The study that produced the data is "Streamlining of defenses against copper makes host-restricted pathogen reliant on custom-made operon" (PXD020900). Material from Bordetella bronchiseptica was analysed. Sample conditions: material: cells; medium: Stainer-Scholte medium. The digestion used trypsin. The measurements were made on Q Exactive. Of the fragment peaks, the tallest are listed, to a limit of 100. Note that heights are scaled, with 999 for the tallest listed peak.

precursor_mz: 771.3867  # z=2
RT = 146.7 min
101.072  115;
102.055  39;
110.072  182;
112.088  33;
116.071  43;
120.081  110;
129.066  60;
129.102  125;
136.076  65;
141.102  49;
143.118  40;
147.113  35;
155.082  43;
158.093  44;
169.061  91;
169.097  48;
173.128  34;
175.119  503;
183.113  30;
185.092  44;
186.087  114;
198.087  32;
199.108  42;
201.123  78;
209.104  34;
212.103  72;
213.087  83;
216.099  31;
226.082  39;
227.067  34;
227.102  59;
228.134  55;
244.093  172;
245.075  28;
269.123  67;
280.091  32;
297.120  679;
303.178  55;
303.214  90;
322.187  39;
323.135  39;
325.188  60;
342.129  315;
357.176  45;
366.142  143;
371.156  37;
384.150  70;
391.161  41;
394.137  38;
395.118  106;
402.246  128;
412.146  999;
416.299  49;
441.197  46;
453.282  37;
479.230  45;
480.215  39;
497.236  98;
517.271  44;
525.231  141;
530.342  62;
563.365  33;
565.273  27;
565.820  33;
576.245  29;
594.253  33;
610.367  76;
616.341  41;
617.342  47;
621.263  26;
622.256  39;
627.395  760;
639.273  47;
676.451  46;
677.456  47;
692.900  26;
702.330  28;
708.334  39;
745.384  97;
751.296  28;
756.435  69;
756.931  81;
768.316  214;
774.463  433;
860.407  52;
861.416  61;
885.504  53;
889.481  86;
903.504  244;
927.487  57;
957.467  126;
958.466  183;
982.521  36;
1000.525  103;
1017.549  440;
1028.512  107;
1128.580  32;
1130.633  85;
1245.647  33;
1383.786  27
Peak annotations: Q immonium at 101.072, E immonium at 102.055, R-17 immonium at 112.088, F immonium at 120.081, y1-17 at 158.093, b2 at 169.061, y1 at 175.119, internal GQ at 186.087, internal PN at 212.103, internal QD-28 at 216.099, internal LN at 228.134, internal QD at 244.093, a3 at 269.123, b3-17 at 280.091, b3 at 297.120, y2 at 303.214, internal PNL at 325.188, internal QDL at 357.176, a4 at 384.150, internal NEF at 391.161, b4-18 at 394.137, b4-17 at 395.118, b4 at 412.146, y3 at 416.299, internal PNLK at 453.282, a5 at 497.236, b5 at 525.231, y4 at 530.342, y9^2+ at 565.820, y5-17 at 610.367, b6-18 at 621.263, y5 at 627.395, b6 at 639.273, b7-17 at 751.296, b7 at 768.316, y6 at 774.463, y7 at 903.504, y8-17 at 1000.525, y8 at 1017.549, y9 at 1130.633
Shortlist:
1. (-17.03)-QGQDLNEFPNLKR | confident, 99%
Modifications: cyclisation to pyroglutamate on the N-terminus
Formula: C67H104N20O22
Precursor mass error: -3.0 ppm
Explained intensity: 64%
Cleavages seen: 11 of 12
From protein: Glutathione S-transferase (L490_2703, A0ABR4RJC6)
Protein's organism: Bordetella bronchiseptica
Residues whose order the peaks leave open: Q1-G2
Further peaks fit a co-eluting peptide: KLAHILPNHSTGIQPEDVVAPDEVDQVR (4+, m/z 770.16): y3 at 402.246, y4 at 517.271, b5 at 563.365, y5 at 616.341, b6 at 676.451, y6 at 745.384, y7 at 860.407, y8 at 957.467